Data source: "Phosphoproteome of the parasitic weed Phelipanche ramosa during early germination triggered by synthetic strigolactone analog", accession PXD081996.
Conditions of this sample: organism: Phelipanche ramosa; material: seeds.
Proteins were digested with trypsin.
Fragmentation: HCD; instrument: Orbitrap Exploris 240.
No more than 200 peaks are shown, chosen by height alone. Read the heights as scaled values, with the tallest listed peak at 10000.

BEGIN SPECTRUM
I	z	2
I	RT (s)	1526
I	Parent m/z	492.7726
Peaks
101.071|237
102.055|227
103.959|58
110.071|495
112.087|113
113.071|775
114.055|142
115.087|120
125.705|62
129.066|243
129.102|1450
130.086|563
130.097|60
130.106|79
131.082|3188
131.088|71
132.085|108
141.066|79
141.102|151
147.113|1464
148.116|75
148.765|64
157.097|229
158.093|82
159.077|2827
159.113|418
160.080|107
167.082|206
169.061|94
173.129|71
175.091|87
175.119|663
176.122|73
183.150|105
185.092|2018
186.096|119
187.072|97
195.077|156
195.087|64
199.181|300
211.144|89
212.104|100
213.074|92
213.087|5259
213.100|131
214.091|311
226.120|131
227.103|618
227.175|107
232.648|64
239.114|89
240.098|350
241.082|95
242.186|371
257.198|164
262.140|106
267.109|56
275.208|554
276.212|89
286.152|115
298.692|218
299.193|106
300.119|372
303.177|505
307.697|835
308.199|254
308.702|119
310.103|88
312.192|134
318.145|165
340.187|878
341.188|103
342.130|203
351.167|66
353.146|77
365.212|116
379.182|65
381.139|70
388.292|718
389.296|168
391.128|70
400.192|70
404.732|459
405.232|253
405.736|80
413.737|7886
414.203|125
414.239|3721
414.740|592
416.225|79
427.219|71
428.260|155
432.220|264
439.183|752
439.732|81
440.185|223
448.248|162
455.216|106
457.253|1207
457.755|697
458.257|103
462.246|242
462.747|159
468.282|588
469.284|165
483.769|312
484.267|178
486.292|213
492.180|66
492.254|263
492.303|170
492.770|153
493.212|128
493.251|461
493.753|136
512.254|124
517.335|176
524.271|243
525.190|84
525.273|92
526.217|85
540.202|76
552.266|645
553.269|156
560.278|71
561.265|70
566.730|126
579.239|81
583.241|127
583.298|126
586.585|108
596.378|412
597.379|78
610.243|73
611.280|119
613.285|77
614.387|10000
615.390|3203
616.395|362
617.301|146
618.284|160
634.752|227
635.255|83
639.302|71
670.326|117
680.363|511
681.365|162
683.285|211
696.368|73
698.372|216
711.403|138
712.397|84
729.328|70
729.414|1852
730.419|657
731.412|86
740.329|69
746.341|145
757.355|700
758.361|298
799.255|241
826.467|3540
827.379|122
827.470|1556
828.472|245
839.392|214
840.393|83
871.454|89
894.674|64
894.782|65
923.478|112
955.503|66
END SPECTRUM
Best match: ASPDPEIKK - 0.99
Elemental formula: C43H73N11O15; Calculated mass: 983.5288 Da; Matched intensity: 81%; Precursor neutral mass: 983.531 Da; Residues the ladder does not order: none
Fragment ions: 147.113 y1, 275.208 y2, 388.292 y3, 517.335 y4, 614.387 y5, 307.697 y5^2+, 729.414 y6, 365.212 y6^2+, 826.467 y7, 413.737 y7^2+, 457.253 y8^2+, 159.077 b2, 129.102 y1-H2O, 130.086 y1-NH3, 257.198 y2-H2O, 596.378 y5-H2O, 298.692 y5-H2O^2+, 711.403 y6-H2O, 404.732 y7-H2O^2+, 448.248 y8-H2O^2+, 141.066 b2-H2O, 353.146 b4-H2O, 579.239 b6-H2O, 131.082 a2, 483.769 parent-H2O^2+, 492.770 parent^2+, 157.097 internal SP-CO, 167.082 internal SP-H2O, 185.092 internal SP, 213.087 internal PD, 227.103 internal PE, 242.186 internal IK, 300.119 internal SPD, 340.187 internal PEI, 342.130 internal DPE, 439.183 internal PDPE, 455.216 internal DPEI, 468.282 internal PEIK, 552.266 internal PDPEI, 680.363 internal PDPEIK, 102.055 immonium E, 130.106 y1-H2O M+1, 132.085 a2 M+1, 148.116 y1 M+1, 160.080 b2 M+1, 186.096 internal SP M+1, 214.091 internal PD M+1, 276.212 y2 M+1, 299.193 y5-H2O^2+ M+1, 308.199 y5^2+ M+1, 308.702 y5^2+ M+2, 341.188 internal PEI M+1, 389.296 y3 M+1, 405.232 y7-H2O^2+ M+1, 405.736 y7-H2O^2+ M+2, 414.239 y7^2+ M+1, 414.740 y7^2+ M+2, 440.185 internal PDPE M+1, 457.755 y8^2+ M+1, 458.257 y8^2+ M+2, 469.284 internal PEIK M+1, 484.267 parent-H2O^2+ M+1, 553.269 internal PDPEI M+1, 597.379 y5-H2O M+1, 615.390 y5 M+1, 616.395 y5 M+2, 681.365 internal PDPEIK M+1, 730.419 y6 M+1, 827.470 y7 M+1, 828.472 y7 M+2